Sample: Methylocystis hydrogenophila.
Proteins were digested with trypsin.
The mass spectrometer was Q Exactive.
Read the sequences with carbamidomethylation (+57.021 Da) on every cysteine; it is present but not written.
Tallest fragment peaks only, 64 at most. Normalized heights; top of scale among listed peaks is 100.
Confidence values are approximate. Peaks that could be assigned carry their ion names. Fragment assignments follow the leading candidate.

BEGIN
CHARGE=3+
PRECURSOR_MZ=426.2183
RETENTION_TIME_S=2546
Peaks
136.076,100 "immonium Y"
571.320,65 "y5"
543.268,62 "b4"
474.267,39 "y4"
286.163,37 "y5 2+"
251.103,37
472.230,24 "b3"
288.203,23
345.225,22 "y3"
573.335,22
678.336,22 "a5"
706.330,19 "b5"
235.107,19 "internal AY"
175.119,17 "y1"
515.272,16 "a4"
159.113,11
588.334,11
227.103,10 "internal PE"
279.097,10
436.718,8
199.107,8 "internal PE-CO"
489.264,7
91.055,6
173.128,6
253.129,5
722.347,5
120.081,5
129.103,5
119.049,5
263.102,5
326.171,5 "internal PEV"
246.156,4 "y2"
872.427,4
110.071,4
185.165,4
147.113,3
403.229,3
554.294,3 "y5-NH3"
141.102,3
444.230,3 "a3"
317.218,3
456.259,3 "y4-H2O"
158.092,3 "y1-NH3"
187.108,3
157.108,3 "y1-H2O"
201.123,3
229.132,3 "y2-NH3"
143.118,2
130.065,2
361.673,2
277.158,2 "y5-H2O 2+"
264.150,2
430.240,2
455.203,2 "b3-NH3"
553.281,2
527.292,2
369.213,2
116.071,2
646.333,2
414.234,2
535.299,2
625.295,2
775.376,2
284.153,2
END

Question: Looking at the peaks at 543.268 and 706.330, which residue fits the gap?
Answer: The gap equals 163.062 and corresponds to tyrosine (Y), which has a residue mass of 163.063.

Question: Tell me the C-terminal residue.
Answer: Arginine, written R.

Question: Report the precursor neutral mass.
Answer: It is 1275.633 Da, since (m/z − 1.00728) × 3 gives that value.

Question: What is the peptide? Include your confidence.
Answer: RWEAYPEVAR (confidence 0.99)

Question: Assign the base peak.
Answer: m/z 136.076: immonium Y, the immonium ion of tyrosine.

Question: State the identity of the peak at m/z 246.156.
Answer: The signal at m/z 246.156 corresponds to y2, namely the last 2 residues (AR), charge 1+.

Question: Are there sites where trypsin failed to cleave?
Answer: Yes, 1: after R1.

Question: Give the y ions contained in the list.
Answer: y1, y2, y3, y4 and y5.